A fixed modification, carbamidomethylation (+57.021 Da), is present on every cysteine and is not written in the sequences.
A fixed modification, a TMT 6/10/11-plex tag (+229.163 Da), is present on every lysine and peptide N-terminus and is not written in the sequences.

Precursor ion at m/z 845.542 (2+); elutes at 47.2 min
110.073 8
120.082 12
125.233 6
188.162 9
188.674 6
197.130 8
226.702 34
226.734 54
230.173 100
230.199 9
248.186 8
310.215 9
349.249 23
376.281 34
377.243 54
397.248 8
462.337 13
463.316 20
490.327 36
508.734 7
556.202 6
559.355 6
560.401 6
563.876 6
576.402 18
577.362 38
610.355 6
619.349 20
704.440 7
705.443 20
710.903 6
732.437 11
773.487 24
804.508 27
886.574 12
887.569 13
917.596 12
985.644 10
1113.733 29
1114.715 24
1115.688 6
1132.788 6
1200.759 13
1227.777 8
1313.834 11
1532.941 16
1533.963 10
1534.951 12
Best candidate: FISPVIVELSK (99%)
PTMs: only the fixed ones | Monoisotopic mass: 1689.0482 Da | Bonds covered: 9 of 10 | Measured neutral mass: 1689.069 Da | Order not fixed by the main ion series: P4-V5
Matched peaks: 230.173 intact tag | 377.243 b1 | 577.362 b3 | 490.327 b2 | 376.281 y1 | 1113.733 y8 | 804.508 y5 | 773.487 b5 | 349.249 a1 | 705.443 y4 | 463.316 y2 | 576.402 y3 | 1200.759 y9 | 462.337 a2 | 887.569 b6 M+1 | 886.574 b6 | 917.596 y6 | 120.082 imm F | 1313.834 y10 | 985.644 b7 | 310.215 PVI internal | 397.248 ISPV internal | 1227.777 b9 | 197.130 PV internal | 559.355 b3-18

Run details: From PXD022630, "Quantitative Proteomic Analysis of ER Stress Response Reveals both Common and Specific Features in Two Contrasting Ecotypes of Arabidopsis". This sample is of Arabidopsis thaliana origin. Recorded for this sample: material: whole seedlings. Peptides were produced with trypsin as the protease. How were the spectra acquired? On Q Exactive, using HCD.